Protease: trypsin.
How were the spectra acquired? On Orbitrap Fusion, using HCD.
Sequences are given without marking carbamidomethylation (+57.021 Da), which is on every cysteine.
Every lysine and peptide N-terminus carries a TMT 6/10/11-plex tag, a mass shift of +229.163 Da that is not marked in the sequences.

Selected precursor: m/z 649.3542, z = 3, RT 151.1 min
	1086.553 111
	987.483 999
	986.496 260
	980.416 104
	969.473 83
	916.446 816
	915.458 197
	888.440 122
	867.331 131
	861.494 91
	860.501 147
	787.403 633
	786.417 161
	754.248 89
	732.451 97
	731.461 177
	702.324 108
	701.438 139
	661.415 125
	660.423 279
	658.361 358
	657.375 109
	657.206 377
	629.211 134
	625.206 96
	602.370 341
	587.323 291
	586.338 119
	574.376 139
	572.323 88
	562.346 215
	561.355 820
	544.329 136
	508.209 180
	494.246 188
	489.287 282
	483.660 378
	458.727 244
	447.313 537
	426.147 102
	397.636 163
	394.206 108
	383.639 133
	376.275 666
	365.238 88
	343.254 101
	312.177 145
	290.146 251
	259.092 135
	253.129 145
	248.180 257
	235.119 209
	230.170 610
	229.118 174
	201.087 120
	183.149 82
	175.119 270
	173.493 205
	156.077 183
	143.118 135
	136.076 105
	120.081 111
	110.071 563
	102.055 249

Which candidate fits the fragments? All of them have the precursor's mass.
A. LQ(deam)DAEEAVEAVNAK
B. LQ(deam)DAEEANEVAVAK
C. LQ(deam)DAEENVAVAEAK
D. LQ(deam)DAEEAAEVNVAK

Candidate A. Tally of matched b and y ions: 13 for A, 8 for B, 7 for C and 9 for D.

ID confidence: 0.95
Peak identities:
* 987.483 = b7
* 561.355 = y3
* 916.446 = b6
* 376.275 = y1
* 787.403 = b5
* 230.170 = cleaved tag
* 447.313 = y2
* 658.361 = b4
* 587.323 = b3
* 660.423 = y4
* 102.055 = immonium E
* 731.461 = y5
* 229.118 = internal-VE
* 860.501 = y6
* 544.329 = y3-NH3
* 259.092 = internal-EE
* 201.087 = internal-AE
* 1086.553 = b8
* 343.254 = b1
* 969.473 = b7-H2O